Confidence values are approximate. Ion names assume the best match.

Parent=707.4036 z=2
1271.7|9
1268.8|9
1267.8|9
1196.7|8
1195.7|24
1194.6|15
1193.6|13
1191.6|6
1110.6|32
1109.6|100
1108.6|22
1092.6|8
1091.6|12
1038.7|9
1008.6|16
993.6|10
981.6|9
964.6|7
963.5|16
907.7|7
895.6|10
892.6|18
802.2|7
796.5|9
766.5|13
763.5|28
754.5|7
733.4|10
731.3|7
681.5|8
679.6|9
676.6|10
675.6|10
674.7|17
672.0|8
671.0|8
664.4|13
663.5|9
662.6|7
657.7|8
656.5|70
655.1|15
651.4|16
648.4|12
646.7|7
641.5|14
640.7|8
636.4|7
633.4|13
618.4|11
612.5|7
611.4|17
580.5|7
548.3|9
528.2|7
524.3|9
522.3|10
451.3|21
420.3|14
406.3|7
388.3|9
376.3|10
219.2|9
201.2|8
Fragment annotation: 451.3 y1 +K[+304.2054] | 522.3 y2 +A | 651.4 y3 +E | 766.5 y4 +D | 895.6 y5 +E | 1008.6 y6 +L | 406.3 b1 +[+304.2054]-T | 648.4 b3 +LE | 763.5 b4 +D | 892.6 b5 +E | 963.5 b6 +A | 633.4 y3-H2O | 964.6 b6 13C
Interpretation: [+304.2054]-TLEDEAK[+304.2054] (prob. 99%)
Theoretical neutral mass: 1412.7972 Da
Mass error: -3.2 ppm
Protein match: Myosin-9 (Myh9, Q62812)
Neutral mass: 1412.793 Da
Residues the ladder does not order: none

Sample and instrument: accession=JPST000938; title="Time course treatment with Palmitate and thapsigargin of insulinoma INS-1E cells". The sample was prepared from Rattus rattus. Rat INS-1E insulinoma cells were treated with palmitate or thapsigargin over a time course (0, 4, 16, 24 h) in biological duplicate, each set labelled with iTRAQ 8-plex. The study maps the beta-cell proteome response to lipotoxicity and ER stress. Sample conditions: material: INS-1E insulinoma cells; strain: INS-1E. Cleavage enzyme: trypsin. Spectra were acquired by CID fragmentation; the instrument was LTQ Orbitrap Velos. Expect fragment mass errors of up to 0.5 m/z.